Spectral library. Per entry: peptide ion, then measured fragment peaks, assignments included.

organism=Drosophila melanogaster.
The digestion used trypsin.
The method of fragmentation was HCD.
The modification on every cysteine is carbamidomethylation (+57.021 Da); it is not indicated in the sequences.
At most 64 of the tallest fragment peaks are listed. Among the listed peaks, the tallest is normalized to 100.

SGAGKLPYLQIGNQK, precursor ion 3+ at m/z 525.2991
101.072;28% immonium Q,102.056;11%,110.072;13%,117.067;22% a2,120.082;31%,129.067;15% int(GA)
129.103;98% y1-H2O,130.087;18% y1-NH3,136.076;99% immonium Y,143.118;13%,145.061;52% b2,147.113;31% y1
171.077;10%,175.120;29%,182.130;15%,186.124;29% int(GK),197.129;24%,207.114;15%
210.655;83%,215.140;32%,216.099;10% b3,225.124;10%,233.129;12% int(PY-CO),234.146;14%
237.124;48%,242.151;14% int(LQ),243.135;10%,244.166;10%,255.146;29%,257.162;11% y2-H2O
258.146;18% y2-NH3,261.125;12% int(PY),272.173;41%,301.115;16%,303.398;24%,370.247;17% int(AGKL)
374.211;12% int(LPY),389.216;10% y3,401.216;11% b5,412.183;10%,429.211;15% y4-NH3,435.237;67%
446.238;79% y4,496.289;16% b6-H2O,514.301;37% b6,559.323;79% y5,598.301;77%,603.319;14%
650.364;10% b13++,661.334;12%,669.370;15%,670.356;48% y6-NH3,687.382;41% y6,699.349;100%
746.423;12% a8,756.405;11% b8-H2O,762.345;43%,774.418;74% b8,779.408;12%,800.466;20% y7
875.429;11%,887.505;22% b9,1043.557;10% y9-NH3,1060.585;32% y9
Conf.: 0.99

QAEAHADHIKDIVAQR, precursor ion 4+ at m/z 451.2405
101.072;7% a1,102.056;9% immonium E,110.072;29% immonium H,129.103;34%,130.087;5%,147.114;11%
155.082;16%,159.114;5%,175.120;31% y1,182.093;6% b2-H2O,183.077;11% b2-NH3,187.145;6%
197.129;18%,200.104;6% b2,201.125;8%,209.104;6% int(AH),210.021;11%,210.034;19%
210.045;6%,215.140;24%,218.151;10%,225.124;7%,229.094;5%,243.135;7%
246.123;7%,260.120;6% b5-H2O++,286.153;6% y2-NH3,303.179;17% y2,303.391;6%,312.120;6% b3-NH3
317.220;6%,324.132;7% int(HAD),329.699;6%,353.152;5% b7-H2O++,357.189;6% y3-NH3,374.216;100% y3
382.172;6% b4-H2O,400.194;7%,407.684;7%,408.177;7%,415.250;5% y7++,421.682;7% b8-H2O++
422.177;5% b8-NH3++,428.885;11%,431.263;10%,461.909;7%,473.285;45% y4,520.217;6% b5-NH3
528.278;7%,545.307;45%,586.371;21% y5,590.783;5%,591.275;9%,600.278;15% b11-NH3++
633.353;5% y11++,656.822;6% b12-NH3++,658.391;28%,688.363;6%,701.398;36% y6,705.301;8% b7-H2O
706.286;8% b7-NH3,829.493;18% y7,843.343;15% b8-NH3,956.427;6% b9-NH3
Conf.: 0.99

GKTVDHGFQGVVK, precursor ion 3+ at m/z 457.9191
102.056;5%,110.072;15% immonium H,120.081;10% immonium F,129.103;100% y1-H2O,130.087;19% y1-NH3,136.077;11%
141.103;4%,143.119;9%,147.113;27% y1,157.098;7%,167.020;23%,169.098;7% b2-NH3
173.129;12% y3++,175.120;18%,183.114;5%,185.166;8%,186.125;15% b2,201.125;10%
213.161;6%,215.140;13%,227.176;6%,228.135;7%,229.119;7%,232.130;4%
237.135;7%,243.135;10%,244.167;7%,246.182;10% y2,260.198;5%,270.183;6%
280.170;10%,303.391;17%,303.413;6%,337.684;8%,341.256;7%,358.187;6%
363.200;5%,392.183;6%,402.274;4% y4,429.240;6%,436.246;5% y8++,440.214;4%
526.264;6%,570.360;4%,593.818;11% y11++,657.336;10%,667.419;12%,670.335;4%
671.393;6%,672.385;6%,674.359;5%,675.180;4%,675.248;5%,680.400;5%
689.327;13%,734.423;12% y7,742.379;4%,745.387;4%,760.388;4%,786.371;4%
803.372;5%,803.444;4%,842.385;4%,986.507;5% y9
Conf.: 0.99

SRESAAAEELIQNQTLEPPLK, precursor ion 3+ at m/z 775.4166
101.072;4% immonium Q,104.054;3%,110.072;10%,120.081;4%,129.103;26% y1-H2O,130.087;6% y1-NH3
136.076;7%,147.113;9% y1,159.093;4%,169.098;3%,175.120;7%,181.098;6%
185.128;3%,199.181;3%,210.026;7%,218.151;8%,227.176;8%,233.130;4%
244.166;5%,260.198;5% y2,261.123;5%,298.214;4%,303.392;25%,303.414;7%
332.162;16%,338.183;7%,357.250;4% y3,381.215;3%,403.201;6%,405.216;4%
417.169;4%,454.304;34% y4,478.268;100%,516.284;6%,549.306;28%,558.331;5%
591.277;3%,601.371;3%,602.288;3% b6,629.368;9%,632.352;4% y11-NH3++,667.344;6%
674.396;5%,674.462;7%,707.318;4%,728.339;5%,780.430;4%,797.482;4% y7
802.371;6% b8,816.436;3%,817.431;6%,821.493;4%,890.503;5%,909.459;4%
931.416;18% b9,1039.581;4% y9,1044.502;15% b10,1125.595;3%,1129.582;3% a11,1157.583;5% b11
1167.641;4% y10,1198.660;4%,1286.644;3%,1366.673;3%
Conf.: 0.90

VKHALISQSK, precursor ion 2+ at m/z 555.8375
101.407;5%,110.072;16% immonium H,129.103;58% y1-H2O,130.146;6%,135.958;6%,136.076;5%
137.003;6%,147.113;10% y1,175.119;5%,183.755;5%,189.055;6%,209.105;9%
209.807;100%,209.820;58%,210.080;31%,228.171;6% b2,231.125;13%,234.146;11% y2
303.389;24%,303.411;18%,334.813;5%,346.143;6%,390.004;6%,442.256;6% y8++
449.236;9% y4,562.316;6% y5,675.405;12% y6,717.329;6%,746.444;16% y7,883.499;20% y8
941.091;6%,1011.125;6%,1028.060;6%,1032.086;6%,1043.556;6%
Conf.: 0.99